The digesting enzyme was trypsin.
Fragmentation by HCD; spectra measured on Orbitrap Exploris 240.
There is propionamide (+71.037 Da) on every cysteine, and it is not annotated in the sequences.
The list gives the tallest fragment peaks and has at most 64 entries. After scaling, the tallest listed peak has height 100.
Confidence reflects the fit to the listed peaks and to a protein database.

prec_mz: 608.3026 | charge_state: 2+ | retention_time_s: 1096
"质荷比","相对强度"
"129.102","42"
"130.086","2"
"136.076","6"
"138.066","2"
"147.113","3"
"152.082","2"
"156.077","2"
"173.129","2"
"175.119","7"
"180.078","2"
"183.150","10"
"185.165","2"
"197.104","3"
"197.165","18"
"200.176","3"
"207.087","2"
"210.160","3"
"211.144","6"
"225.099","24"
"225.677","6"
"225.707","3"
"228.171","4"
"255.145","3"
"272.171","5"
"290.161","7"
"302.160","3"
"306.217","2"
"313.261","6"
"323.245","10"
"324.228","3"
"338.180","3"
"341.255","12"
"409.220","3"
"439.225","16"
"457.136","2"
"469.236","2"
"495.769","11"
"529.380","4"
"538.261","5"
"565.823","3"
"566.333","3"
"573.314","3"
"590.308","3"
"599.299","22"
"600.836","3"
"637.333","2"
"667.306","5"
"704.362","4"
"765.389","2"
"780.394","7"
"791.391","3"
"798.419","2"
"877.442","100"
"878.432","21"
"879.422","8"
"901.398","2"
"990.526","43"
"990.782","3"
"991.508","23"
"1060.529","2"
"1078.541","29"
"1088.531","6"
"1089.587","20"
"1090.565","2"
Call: HSLSSMMAVPR [very high, 99%]
Intensity explained: 27%
Bond coverage: 8 of 10
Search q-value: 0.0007
Precursor neutral mass: 1214.591 Da
Residues the ladder does not order: M7-V9
Fragment annotation: 175.119 y1 | 197.104 a2 | 207.087 b2-H2O | 225.099 b2 | 255.145 y2-NH3 | 272.171 y2 | 338.180 b3 | 573.314 y5 | 599.299 prec-H2O++ | 704.362 y6 | 791.391 y7 | 878.432 y8 | 991.508 y9 | 1060.529 y10-H2O | 1078.541 y10